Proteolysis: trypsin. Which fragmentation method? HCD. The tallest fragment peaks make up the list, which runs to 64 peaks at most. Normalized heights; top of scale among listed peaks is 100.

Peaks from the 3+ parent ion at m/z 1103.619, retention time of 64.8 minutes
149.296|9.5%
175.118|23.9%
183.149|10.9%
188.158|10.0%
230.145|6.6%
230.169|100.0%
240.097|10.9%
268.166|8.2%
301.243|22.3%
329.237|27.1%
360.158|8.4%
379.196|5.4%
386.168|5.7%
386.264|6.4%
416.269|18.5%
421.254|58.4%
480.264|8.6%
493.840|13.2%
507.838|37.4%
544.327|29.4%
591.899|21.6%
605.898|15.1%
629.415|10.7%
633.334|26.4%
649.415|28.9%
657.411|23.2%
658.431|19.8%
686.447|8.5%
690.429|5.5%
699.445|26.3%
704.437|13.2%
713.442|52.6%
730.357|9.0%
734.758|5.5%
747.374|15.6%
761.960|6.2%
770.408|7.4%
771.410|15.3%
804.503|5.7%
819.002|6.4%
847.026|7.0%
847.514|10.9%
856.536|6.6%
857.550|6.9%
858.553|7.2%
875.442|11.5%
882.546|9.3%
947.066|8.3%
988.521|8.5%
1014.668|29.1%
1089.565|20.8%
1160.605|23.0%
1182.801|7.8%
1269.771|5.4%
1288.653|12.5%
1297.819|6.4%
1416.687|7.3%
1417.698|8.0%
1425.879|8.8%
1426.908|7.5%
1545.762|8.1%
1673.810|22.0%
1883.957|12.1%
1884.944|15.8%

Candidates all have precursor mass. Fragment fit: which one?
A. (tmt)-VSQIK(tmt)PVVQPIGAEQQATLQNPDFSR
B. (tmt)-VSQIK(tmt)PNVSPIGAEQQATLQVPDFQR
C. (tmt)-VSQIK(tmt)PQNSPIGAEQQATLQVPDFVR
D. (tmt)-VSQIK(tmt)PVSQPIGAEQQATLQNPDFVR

Option D: (tmt)-VSQIK(tmt)PVSQPIGAEQQATLQNPDFVR.

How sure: confident, 99%
Ions assigned: 175.12 -> y1, 230.17 -> intact tag, 268.17 -> internal PIG, 301.24 -> a1, 329.24 -> b1, 386.17 -> internal EQQ, 416.27 -> b2, 421.25 -> y3, 507.84 -> b5^2, 544.33 -> b3, 605.90 -> b7^2, 629.42 -> a4, 633.33 -> y5, 649.42 -> b8^2, 657.41 -> b4, 704.44 -> b9-H2O^2, 713.44 -> b9^2, 747.37 -> y6, 847.03 -> b12^2, 875.44 -> y7, 882.55 -> b13^2, 947.07 -> b14^2, 988.52 -> y8, 1014.67 -> b5, 1089.57 -> y9, 1160.61 -> y10, 1288.65 -> y11, 1297.82 -> b8, 1425.88 -> b9, 1545.76 -> y13, 1673.81 -> y15, 1883.96 -> y17